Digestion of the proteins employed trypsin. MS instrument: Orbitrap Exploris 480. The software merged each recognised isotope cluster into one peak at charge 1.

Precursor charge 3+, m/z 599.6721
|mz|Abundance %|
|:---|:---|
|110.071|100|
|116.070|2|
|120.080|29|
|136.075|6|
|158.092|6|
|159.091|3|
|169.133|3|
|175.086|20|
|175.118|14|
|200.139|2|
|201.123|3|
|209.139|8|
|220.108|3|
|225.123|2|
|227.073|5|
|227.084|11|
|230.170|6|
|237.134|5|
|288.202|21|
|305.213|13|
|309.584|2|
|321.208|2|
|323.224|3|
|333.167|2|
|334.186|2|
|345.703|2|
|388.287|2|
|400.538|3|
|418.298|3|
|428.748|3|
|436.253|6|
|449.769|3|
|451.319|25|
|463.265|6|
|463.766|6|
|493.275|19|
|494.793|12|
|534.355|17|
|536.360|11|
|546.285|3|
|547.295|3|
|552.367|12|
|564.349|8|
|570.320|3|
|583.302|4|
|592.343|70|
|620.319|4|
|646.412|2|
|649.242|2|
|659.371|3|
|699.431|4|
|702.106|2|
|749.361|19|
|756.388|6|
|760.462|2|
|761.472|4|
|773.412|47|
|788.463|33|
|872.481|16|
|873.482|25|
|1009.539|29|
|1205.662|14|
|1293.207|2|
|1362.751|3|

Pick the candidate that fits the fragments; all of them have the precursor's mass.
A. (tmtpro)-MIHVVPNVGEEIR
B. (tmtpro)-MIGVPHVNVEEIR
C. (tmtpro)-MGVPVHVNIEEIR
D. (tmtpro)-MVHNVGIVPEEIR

It is C, (tmtpro)-MGVPVHVNIEEIR. The b and y ions that match come to 4 for A, 4 for B, 13 for C and 4 for D.

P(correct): 0.99
What each peak is:
imm(H): 110.071
y1-NH3: 158.092
y1: 175.118
VH-CO internal: 209.139
VH internal: 237.134
y2: 288.202
cleaved tag: 305.213
PVH internal: 334.186
b1: 436.253
b6 2+: 463.265
b6 2+ iso1: 463.766
b2: 493.275
y4: 546.285
PVHVN internal: 547.295
a3: 564.349
b3: 592.343
y5: 659.371
y6-NH3: 756.388
y6: 773.412
b5: 788.463
y7: 872.481
y8: 1009.539
y10: 1205.662
b10-H2O: 1362.751